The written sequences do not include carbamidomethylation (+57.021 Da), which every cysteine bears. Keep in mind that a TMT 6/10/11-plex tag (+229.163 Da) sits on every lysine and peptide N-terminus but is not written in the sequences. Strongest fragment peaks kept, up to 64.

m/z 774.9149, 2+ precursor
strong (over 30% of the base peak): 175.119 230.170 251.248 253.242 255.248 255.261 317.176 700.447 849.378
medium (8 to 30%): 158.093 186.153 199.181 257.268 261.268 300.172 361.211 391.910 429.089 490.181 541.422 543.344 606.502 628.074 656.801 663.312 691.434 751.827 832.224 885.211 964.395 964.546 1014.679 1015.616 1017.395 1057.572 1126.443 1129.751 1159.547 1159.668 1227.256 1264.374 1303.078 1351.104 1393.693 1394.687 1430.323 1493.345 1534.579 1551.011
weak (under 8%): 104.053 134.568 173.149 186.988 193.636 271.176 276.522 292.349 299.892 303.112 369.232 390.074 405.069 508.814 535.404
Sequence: MMGNADIWLLR (0.98)
Chemical formula: C66[13C]4H114N17[15N]O17S2; Monoisotopic mass: 1547.8155 Da; Error: -0.2 ppm; Bonds covered: 5 of 10; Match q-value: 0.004; Residues the ladder does not order: G3-N4, A5-D6, I7-L10
Identified fragments:
  104.053 imm M
  158.093 y1-NH3+
  175.119 y1+
  230.170 intact tag
  271.176 y2-NH3+
  303.112 MGN internal
  361.211 b1+
  663.312 b4+
  700.447 y5+
  849.378 b6+
  1057.572 y9+

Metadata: Sampled organism(s): Cyprinodon variegatus. The peptides come from proteins digested with trypsin. The measurements were made on LTQ Orbitrap Elite.